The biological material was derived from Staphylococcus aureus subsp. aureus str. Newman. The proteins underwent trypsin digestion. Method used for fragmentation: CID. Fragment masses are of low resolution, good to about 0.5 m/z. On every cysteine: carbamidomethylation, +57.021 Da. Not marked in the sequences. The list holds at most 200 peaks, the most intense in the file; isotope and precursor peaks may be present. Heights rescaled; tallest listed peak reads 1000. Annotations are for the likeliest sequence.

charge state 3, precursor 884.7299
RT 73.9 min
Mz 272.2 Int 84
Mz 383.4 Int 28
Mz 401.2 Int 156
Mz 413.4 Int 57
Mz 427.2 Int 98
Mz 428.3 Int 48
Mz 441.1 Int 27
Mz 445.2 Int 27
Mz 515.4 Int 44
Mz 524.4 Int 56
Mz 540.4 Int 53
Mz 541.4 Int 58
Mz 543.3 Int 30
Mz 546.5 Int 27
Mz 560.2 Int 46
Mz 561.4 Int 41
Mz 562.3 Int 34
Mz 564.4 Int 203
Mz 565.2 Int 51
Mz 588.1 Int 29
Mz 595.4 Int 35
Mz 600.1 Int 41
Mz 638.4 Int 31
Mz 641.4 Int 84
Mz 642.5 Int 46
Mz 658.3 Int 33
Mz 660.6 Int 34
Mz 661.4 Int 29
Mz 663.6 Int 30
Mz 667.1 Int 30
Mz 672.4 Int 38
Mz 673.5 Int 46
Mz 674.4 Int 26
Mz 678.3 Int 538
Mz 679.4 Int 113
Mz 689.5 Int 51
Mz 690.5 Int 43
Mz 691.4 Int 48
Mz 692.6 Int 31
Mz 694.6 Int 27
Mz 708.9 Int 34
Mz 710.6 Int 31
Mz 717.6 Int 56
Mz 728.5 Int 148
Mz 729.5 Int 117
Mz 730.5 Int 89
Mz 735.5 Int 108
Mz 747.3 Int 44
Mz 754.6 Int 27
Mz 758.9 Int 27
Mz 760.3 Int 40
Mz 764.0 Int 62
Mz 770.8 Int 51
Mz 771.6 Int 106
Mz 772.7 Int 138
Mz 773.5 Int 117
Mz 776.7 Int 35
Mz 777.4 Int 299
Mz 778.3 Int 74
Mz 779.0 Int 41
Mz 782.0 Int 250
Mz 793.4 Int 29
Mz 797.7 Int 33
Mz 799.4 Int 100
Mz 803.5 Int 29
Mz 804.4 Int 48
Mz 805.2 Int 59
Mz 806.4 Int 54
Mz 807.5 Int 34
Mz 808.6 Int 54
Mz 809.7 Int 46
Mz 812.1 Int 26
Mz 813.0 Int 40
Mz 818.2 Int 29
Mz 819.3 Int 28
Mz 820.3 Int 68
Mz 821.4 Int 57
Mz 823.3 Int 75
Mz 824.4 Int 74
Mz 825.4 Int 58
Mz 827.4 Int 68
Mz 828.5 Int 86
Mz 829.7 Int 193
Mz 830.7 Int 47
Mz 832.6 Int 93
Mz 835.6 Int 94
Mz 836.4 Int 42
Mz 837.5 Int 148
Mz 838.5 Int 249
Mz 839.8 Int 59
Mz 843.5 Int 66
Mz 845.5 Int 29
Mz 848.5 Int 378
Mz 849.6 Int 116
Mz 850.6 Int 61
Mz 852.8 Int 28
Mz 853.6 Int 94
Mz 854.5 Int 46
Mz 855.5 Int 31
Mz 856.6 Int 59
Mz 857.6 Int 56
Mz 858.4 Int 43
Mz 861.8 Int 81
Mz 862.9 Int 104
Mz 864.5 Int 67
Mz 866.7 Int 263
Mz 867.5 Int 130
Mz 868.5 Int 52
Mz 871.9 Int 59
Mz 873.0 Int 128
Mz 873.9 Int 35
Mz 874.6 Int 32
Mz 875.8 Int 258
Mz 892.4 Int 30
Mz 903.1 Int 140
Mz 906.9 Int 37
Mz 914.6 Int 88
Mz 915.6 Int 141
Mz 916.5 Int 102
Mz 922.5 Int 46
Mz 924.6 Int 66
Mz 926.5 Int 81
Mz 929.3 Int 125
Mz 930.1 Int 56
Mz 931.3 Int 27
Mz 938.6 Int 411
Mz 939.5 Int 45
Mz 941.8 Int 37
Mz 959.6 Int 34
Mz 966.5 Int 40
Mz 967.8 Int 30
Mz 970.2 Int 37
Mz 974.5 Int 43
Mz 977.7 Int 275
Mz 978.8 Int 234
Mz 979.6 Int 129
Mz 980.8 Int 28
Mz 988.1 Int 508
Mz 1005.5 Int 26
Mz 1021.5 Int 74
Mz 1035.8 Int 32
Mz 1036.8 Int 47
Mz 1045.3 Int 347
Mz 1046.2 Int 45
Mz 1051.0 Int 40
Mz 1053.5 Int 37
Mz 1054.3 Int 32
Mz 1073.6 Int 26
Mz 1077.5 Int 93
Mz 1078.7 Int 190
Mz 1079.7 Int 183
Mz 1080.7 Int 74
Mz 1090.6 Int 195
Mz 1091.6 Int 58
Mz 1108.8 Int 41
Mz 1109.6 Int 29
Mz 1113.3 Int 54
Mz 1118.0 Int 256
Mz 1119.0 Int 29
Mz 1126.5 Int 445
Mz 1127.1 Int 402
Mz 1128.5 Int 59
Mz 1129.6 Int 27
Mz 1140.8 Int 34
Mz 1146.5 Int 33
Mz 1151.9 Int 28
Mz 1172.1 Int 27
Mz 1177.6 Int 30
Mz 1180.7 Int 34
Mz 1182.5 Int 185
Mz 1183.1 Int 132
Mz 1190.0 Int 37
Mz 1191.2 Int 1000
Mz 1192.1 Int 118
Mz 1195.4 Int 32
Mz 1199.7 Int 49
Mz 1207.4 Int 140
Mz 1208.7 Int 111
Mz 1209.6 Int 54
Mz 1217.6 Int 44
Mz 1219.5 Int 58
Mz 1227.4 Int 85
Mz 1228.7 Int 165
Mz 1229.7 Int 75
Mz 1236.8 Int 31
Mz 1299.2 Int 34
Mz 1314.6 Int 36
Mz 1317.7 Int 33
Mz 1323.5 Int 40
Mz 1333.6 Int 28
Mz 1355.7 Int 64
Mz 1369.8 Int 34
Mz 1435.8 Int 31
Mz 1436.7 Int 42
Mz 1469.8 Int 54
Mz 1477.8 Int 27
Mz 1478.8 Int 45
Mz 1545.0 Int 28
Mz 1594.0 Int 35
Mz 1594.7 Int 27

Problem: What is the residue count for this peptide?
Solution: 22 amino acid residues.

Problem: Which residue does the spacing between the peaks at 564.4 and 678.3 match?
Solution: The interval measures 113.9 and matches asparagine (N), residue mass 114.0.

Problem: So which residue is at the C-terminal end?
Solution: Arginine [R].

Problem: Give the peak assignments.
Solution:
y2 +PR: 272.2
y3 +E: 401.2
y4 +Y: 564.4
y5 +N: 678.3
y6 +V: 777.4
y7 +A: 848.5
y8 +E: 977.7
y9 +I: 1090.6
y12 +DTE: 1435.8
y14++ +YA: 835.6
y15++ +C: 915.6
b7: 823.3
b9 +CY: 1146.5
b10 +A: 1217.6
b13++ +DTE: 782.0
b14++ +I: 838.5
b15++ +E: 903.1
b16++ +A: 938.6
b17++ +V: 988.1
b18++ +N: 1045.3
b19++ +Y: 1126.5
b20++ +E: 1191.2
y4 iso1: 565.2
y5 iso1: 679.4
y6 iso1: 778.3
y7 iso1: 849.6
y9 iso1: 1091.6

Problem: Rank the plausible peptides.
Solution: EQSNHNICYADTEIEAVNYEPR, probability 0.99

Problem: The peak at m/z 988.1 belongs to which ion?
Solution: Ion b17++ is the peak at m/z 988.1: the first 17 residues (EQSNHNICYADTEIEAV), charge 2+.

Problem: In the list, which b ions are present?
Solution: b7, b9, b10, b13, b14, b15, b16, b17, b18, b19 and b20.